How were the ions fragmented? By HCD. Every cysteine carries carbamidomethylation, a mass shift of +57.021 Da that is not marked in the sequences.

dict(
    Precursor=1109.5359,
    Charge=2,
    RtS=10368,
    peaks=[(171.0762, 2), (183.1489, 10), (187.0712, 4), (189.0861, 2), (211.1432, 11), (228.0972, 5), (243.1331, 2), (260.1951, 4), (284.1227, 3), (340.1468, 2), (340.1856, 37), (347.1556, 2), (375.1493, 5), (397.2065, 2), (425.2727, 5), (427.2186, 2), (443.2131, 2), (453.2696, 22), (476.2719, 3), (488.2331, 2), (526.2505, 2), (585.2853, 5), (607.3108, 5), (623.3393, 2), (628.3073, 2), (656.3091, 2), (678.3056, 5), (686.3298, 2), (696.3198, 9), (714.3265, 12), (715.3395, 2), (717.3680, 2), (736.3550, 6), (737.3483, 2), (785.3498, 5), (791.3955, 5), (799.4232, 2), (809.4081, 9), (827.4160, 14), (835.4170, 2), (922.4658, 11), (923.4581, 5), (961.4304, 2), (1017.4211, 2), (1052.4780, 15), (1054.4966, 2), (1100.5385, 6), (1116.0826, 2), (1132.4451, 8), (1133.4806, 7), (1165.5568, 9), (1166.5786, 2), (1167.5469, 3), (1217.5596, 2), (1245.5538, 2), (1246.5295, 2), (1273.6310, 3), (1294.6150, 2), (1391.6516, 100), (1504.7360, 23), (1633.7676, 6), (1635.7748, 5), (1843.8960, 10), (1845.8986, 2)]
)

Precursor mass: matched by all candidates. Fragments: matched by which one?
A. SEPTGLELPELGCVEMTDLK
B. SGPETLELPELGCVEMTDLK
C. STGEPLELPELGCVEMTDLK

STGEPLELPELGCVEMTDLK, listed as C.

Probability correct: 0.99
Ion assignments: [(1391.65, "y12"), (340.19, "int(EPL)"), (1504.74, "y13"), (453.27, "int(PLEL)"), (1052.48, "y9"), (827.42, "b8"), (714.33, "b7"), (211.14, "int(PL)"), (922.47, "y16^2"), (183.15, "int(PL-CO)"), (1843.90, "y16"), (809.41, "b8-H2O"), (696.32, "y12^2"), (1165.56, "y10"), (736.36, "y6"), (1633.77, "y14"), (1100.54, "parent-H2O^2"), (585.29, "b6"), (375.15, "b4"), (228.10, "b3-H2O"), (607.31, "y5"), (260.20, "y2"), (187.07, "int(GE)"), (476.27, "y4"), (284.12, "int(GEP)"), (1166.58, "b11"), (686.33, "a7"), (171.08, "b2-H2O"), (835.42, "y7"), (189.09, "b2"), (243.13, "int(LE)"), (1294.62, "y11"), (347.16, "a4"), (397.21, "int(GEPL)"), (656.31, "int(PELGCV)")]